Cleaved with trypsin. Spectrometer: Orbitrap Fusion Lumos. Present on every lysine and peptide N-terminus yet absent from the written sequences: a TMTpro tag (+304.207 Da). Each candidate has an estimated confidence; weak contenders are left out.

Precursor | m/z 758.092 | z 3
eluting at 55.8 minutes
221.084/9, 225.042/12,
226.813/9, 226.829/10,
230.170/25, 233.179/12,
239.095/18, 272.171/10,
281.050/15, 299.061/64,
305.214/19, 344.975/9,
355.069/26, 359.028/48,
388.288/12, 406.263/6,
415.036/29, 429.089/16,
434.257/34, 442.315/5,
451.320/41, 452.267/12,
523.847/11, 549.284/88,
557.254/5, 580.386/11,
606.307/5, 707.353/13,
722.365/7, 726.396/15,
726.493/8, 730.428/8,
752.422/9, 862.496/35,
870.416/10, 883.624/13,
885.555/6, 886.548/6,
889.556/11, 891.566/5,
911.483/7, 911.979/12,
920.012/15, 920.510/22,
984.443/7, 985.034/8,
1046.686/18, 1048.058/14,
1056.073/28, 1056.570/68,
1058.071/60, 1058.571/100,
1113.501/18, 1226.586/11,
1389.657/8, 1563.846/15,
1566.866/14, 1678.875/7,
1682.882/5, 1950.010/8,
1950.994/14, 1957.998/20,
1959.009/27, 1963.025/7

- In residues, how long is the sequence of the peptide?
  11 residues.

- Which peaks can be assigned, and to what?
  305.21 [whole tag], 406.26 [a1], 434.26 [b1], 442.32 [y2^2], 451.32 [y1], 523.85 [y3^2], 549.28 [b2], 580.39 [y4^2], 606.31 [b3], 707.35 [b4], 752.42 [prec-NH3^3], 862.50 [y9^2], 870.42 [b5], 883.62 [y2], 911.48 [b10^2], 911.98 [b10^2 13C], 920.01 [y10^2], 920.51 [y10^2 13C], 1046.69 [y3], 1113.50 [b7], 1226.59 [b8], 1389.66 [b9]

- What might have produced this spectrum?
  1. EN[Deamidated]GTYNEIYKK: 0.99

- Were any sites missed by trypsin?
  1 skipped, after K10.